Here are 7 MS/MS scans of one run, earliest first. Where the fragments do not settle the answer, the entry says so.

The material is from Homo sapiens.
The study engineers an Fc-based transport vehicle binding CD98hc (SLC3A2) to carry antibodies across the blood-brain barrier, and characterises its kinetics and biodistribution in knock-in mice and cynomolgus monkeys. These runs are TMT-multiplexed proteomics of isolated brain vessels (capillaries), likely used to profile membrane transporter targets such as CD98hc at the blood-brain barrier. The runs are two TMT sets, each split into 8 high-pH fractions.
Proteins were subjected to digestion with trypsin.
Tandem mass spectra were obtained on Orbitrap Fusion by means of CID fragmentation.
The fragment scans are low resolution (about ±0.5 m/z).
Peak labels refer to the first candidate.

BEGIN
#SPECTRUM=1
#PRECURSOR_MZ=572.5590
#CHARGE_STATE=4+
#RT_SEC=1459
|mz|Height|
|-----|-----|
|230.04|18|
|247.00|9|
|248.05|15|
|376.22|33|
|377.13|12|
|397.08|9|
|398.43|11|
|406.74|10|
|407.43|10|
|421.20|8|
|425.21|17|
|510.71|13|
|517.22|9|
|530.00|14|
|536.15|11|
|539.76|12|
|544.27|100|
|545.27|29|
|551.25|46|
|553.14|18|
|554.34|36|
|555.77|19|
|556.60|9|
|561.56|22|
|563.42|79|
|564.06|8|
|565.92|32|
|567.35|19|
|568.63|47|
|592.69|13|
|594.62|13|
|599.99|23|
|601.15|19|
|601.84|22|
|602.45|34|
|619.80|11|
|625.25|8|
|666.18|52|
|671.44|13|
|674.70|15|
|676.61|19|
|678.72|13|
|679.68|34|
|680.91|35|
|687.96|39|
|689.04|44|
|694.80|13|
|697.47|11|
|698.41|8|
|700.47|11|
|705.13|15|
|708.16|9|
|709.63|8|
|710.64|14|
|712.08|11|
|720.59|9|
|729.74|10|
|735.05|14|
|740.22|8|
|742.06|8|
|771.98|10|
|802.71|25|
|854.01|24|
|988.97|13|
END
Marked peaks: nothing assigned
Shortlist: unidentified

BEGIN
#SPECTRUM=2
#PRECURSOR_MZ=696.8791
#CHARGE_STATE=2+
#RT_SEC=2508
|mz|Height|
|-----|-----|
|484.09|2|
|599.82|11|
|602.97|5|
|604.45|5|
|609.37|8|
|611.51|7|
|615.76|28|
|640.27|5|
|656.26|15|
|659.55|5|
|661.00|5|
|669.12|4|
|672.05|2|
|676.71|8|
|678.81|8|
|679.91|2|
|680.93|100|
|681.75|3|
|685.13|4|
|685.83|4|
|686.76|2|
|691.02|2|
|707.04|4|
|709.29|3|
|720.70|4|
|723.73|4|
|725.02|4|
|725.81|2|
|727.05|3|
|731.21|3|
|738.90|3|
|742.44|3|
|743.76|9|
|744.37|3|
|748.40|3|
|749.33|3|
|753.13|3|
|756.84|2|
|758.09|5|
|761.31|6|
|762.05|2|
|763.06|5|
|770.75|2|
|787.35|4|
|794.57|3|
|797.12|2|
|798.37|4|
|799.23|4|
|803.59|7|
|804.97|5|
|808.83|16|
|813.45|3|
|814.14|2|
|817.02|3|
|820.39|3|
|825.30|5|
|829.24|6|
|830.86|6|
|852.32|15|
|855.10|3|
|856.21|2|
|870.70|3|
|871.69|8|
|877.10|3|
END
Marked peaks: nothing assigned
Shortlist: no reliable match

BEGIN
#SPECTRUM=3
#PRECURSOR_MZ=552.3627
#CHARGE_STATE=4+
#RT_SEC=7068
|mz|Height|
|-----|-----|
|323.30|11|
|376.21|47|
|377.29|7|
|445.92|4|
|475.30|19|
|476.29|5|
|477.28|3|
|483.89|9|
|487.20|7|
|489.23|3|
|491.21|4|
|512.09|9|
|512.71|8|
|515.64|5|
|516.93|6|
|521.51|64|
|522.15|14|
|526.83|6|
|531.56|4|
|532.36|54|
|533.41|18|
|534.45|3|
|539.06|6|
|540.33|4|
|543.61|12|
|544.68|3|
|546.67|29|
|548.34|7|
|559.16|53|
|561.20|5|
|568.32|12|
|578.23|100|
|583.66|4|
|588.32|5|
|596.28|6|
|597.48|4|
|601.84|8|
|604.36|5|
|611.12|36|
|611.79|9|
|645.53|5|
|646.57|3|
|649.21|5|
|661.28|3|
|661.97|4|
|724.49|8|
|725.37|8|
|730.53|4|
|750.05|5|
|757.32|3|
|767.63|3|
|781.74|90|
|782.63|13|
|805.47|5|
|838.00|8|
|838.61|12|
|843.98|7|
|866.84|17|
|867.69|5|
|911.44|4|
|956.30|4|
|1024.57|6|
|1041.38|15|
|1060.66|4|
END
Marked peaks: nothing assigned
Shortlist: no peptide assigned

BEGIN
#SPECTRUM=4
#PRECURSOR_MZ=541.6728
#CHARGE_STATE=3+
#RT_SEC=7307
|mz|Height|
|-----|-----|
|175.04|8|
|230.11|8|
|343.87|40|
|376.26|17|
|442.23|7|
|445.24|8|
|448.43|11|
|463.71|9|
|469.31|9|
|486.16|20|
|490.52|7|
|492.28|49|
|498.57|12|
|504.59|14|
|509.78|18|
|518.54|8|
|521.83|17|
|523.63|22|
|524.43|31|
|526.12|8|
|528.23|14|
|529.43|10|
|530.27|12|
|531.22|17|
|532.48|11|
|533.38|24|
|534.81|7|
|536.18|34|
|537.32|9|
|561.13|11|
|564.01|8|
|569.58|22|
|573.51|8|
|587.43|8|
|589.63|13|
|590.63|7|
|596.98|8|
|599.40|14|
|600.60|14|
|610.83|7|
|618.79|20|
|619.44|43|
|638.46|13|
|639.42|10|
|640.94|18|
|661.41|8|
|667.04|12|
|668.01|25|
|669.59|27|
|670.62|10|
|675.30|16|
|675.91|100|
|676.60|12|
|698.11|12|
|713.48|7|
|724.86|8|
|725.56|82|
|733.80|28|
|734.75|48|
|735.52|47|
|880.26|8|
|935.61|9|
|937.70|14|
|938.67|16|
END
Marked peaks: 175.04 y1; 343.87 b3^2+; 469.31 y8^2+ or y4-NH3; 486.16 y4; 530.27 b2; 569.58 b7^2+; 599.40 y5; 618.79 b8^2+; 675.91 b9^2+; 724.86 b10^2+; 937.70 y8
Shortlist:
- [+229.1629]-NWRPQLLVLVR: moderate

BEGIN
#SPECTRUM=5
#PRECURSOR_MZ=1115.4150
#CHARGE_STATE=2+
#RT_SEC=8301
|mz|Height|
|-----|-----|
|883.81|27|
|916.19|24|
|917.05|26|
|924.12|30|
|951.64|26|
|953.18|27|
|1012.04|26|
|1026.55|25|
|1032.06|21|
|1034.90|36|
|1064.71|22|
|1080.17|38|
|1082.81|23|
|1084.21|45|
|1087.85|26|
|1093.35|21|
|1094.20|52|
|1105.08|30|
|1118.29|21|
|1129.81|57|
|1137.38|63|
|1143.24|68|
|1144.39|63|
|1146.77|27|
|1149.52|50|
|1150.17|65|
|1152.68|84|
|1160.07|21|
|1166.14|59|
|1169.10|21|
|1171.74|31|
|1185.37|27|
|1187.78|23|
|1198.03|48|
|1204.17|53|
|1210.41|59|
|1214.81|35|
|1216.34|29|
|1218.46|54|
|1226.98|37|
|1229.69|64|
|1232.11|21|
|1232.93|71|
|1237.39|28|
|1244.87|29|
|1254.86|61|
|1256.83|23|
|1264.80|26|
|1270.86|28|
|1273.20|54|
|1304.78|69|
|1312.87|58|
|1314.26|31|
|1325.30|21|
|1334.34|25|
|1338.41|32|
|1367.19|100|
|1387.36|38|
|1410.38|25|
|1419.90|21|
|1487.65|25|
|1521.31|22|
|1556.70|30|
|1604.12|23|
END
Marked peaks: nothing assigned
Shortlist: none found

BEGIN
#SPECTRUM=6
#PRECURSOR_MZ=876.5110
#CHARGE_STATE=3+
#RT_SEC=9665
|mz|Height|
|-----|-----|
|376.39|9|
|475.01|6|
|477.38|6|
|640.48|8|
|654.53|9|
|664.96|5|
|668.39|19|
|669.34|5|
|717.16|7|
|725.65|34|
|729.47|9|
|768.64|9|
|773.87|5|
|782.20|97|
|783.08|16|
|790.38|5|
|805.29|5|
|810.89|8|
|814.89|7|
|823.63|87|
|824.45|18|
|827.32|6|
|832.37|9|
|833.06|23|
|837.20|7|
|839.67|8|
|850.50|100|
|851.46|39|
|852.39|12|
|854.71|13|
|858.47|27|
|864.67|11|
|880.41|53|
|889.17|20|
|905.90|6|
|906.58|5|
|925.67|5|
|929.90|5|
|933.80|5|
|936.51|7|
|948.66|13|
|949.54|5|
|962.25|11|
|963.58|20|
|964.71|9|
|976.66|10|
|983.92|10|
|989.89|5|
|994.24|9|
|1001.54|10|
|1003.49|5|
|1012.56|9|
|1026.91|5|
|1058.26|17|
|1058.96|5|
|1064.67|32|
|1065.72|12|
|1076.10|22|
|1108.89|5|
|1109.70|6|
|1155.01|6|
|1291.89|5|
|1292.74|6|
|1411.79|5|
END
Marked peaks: nothing assigned
Shortlist: no confident match

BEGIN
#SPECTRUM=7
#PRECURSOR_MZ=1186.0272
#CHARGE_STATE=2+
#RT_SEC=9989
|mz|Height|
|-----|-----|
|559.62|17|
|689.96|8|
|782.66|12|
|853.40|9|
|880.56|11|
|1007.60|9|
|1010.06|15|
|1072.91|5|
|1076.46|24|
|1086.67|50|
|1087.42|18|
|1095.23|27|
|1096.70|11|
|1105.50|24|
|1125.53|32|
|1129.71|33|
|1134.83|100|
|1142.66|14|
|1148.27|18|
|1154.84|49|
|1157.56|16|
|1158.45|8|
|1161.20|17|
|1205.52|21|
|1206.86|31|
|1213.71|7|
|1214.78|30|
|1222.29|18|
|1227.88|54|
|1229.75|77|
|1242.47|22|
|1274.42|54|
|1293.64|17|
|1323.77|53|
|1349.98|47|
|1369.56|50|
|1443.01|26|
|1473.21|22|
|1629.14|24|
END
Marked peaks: nothing assigned
Shortlist: no reliable match